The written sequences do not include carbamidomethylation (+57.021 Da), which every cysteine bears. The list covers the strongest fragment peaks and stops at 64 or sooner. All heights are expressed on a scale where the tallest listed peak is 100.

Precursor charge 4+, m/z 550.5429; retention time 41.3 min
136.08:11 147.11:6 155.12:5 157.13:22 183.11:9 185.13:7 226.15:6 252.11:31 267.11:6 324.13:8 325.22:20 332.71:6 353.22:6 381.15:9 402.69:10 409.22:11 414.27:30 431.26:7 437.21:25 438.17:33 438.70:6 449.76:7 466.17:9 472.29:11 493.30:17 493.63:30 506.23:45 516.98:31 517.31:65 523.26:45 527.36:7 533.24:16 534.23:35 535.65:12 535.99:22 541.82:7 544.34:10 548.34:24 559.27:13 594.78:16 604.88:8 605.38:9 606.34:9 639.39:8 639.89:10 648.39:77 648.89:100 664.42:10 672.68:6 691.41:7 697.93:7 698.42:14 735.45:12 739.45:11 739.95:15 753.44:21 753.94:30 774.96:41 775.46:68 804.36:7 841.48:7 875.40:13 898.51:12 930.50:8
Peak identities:
147.11 → y1 +K
414.27 → y4 +PGL
527.36 → y5 +I
664.42 → y6 +H
332.71 → y6^2
735.45 → y7 +A
898.51 → y8 +Y
449.76 → y8^2
541.82 → y10^2 +AL
606.34 → y11^2 +E
185.13 → b2 +AL
804.36 → b7
402.69 → b7^2
875.40 → b8 +A
559.27 → b10^2 +IE
594.78 → b11^2 +A
157.13 → a2
136.08 → imm. Y
Suggested sequence: ALEHHSEAIEALYAHIPGLK (very high)
Modifications: none
Formula: C100H155N27O29
Calculated monoisotopic mass: 2198.1484 Da
Matched intensity: 17%
Backbone bonds with an ion: 12 of 19
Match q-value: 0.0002
Neutral mass: 2198.142 Da
Residues whose order the peaks leave open: A1-L2, E3-E7, P17-L19

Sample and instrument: Digestion of the proteins employed trypsin. Recorded with HCD fragmentation (instrument: LTQ Orbitrap Elite).